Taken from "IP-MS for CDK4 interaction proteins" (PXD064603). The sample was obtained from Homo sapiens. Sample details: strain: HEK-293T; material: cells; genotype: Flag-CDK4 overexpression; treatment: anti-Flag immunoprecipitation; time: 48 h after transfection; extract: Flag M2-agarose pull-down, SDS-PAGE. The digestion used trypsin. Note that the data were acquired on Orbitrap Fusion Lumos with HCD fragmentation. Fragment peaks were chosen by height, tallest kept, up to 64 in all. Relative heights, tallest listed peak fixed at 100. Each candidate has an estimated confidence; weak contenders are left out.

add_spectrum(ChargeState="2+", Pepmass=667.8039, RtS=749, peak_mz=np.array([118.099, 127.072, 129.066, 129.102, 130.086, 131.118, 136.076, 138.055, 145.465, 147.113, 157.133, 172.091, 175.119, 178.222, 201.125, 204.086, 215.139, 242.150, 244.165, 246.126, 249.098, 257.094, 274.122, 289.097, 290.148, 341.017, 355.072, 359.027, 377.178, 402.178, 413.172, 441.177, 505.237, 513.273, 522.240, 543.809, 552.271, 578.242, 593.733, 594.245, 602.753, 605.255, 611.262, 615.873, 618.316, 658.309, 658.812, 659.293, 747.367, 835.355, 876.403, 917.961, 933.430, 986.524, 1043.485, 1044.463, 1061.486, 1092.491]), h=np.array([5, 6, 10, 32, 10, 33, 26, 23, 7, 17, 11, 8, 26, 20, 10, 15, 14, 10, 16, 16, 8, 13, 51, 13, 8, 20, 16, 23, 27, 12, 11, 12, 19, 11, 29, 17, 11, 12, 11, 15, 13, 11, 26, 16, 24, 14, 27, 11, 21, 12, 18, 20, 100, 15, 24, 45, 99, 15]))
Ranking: {"LC(+57.02)QGEELQSDR": 0.99}
Molecular formula: C52H87N17O22S | Intensity explained: 51% | Cleavages seen: 10 of 10 | Species: Homo sapiens | Observed mass: 1333.593 Da
Ion assignments:
175.12  y1
242.15  internal LQ
246.13  a2
274.12  b2
289.10  internal C(+57.02)Q
290.15  y2
377.18  y3
402.18  b3
505.24  y4
522.24  y9-H2O²⁺
602.75  y10-NH3²⁺
611.26  y10²⁺
618.32  y5
659.29  p-NH3²⁺
747.37  y6
876.40  y7
933.43  y8
1043.49  y9-H2O
1044.46  y9-NH3
1061.49  y9